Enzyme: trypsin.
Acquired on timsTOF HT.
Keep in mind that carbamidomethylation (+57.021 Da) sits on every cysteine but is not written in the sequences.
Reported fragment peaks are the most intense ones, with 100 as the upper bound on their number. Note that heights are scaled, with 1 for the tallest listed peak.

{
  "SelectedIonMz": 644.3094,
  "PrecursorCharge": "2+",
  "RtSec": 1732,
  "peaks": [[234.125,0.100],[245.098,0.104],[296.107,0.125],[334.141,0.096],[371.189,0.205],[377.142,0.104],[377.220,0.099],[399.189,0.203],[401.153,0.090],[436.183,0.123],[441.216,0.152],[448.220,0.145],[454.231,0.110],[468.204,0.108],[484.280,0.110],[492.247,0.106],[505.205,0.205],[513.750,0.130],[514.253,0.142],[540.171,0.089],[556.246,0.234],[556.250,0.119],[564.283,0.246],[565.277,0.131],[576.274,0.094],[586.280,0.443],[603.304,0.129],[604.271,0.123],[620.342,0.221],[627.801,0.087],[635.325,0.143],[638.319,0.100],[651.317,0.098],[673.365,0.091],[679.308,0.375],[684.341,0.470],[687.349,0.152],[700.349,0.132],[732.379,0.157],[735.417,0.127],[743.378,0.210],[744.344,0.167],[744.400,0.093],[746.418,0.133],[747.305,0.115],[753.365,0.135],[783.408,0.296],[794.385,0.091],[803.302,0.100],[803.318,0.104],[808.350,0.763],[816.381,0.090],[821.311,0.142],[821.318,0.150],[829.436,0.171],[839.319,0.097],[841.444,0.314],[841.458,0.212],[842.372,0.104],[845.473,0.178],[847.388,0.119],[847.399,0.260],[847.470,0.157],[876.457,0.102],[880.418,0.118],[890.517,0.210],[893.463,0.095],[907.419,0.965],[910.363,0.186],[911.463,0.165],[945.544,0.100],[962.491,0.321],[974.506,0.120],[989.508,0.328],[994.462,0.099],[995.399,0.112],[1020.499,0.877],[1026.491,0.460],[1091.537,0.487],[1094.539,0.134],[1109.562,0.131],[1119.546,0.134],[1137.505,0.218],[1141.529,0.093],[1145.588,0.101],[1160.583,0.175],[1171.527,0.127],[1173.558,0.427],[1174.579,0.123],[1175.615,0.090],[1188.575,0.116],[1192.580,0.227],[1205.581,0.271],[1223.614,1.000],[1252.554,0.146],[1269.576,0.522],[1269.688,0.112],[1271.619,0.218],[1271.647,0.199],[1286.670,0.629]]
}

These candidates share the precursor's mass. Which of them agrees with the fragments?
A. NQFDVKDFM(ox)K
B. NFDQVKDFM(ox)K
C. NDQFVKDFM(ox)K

Answer: B
b and y ions matched in the spectrum: 10 for A, 13 for B and 10 for C.

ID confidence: 0.99
What each peak is: 684.341 is y5, 1026.491 is y8, 1173.558 is y9, 962.491 is y8-64, 783.408 is y6, 847.399 is b7, 556.246 is y4, 620.342 is y5-64, 505.205 is b4, 911.463 is y7, 847.470 is y7-64, 441.216 is y3, 514.253 is y8^2+ isotope, 1109.562 is y9-64, 513.750 is y8^2+, 604.271 is b5, 492.247 is y4-64, 377.142 is b3, 234.125 is a2, 377.220 is y3-64, 994.462 is b8, 893.463 is y7-18, 576.274 is a5